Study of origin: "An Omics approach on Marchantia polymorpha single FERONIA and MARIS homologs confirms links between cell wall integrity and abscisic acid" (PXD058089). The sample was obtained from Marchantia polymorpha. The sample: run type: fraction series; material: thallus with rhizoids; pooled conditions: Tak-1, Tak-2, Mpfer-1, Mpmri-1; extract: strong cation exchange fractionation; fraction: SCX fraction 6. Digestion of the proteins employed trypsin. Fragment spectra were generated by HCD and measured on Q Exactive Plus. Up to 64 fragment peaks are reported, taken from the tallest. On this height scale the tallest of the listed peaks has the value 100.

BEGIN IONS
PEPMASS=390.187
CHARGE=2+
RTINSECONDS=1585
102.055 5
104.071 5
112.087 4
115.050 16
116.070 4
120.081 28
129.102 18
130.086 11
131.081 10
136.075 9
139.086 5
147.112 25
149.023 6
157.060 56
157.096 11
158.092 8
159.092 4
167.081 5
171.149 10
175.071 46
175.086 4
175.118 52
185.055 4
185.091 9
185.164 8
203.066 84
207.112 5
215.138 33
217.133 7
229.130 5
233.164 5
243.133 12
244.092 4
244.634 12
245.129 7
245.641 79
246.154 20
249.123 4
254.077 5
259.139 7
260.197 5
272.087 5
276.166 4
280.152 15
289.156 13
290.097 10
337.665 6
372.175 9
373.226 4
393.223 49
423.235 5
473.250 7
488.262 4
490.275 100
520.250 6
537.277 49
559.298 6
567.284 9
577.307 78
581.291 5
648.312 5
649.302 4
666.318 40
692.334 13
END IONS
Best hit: SDSPFAR
Reliability: 0.99
Mods: none; Chemical formula: C33H50N10O12; Bond coverage: 6 of 6; Neutral mass: 778.359 Da; Order not fixed by the main ion series: none
Fragment ions:
112.087  imm(R-17)
120.081  imm(F)
157.096  internal-SP-28
158.092  y1-17
167.081  internal-SP-18
175.071  a2
175.118  y1
185.055  b2-18
185.091  internal-SP
203.066  b2
217.133  internal-PF-28
229.130  y2-17
245.129  internal-PF
245.641  y4^2+
246.154  y2
272.087  b3-18
280.152  y5-18^2+
289.156  y5^2+
290.097  b3
337.665  y6-18^2+
393.223  y3
473.250  y4-17
490.275  y4
559.298  y5-18
577.307  y5
692.334  y6